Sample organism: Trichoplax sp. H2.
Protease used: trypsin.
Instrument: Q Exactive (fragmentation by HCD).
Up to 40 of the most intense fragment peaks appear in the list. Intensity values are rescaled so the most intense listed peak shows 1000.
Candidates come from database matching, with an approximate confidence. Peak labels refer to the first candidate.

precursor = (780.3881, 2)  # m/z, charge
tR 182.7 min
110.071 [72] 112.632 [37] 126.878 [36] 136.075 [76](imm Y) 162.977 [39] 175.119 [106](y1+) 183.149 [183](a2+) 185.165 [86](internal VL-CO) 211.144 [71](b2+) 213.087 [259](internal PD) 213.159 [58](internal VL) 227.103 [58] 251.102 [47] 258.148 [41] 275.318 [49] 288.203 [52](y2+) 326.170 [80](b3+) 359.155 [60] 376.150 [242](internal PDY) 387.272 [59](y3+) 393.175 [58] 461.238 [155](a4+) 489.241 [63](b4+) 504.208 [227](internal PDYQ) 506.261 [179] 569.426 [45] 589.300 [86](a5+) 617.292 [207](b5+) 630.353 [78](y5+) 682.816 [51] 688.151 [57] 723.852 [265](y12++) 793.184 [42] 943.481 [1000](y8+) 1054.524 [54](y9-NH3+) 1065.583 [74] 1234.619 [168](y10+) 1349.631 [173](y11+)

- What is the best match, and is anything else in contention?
  LPDYQPTDQDVLR
Confidence: very strong
Runners-up: -

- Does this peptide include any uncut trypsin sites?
  None.

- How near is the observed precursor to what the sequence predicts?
  Theoretical m/z 780.3886; mass error -0.7 ppm.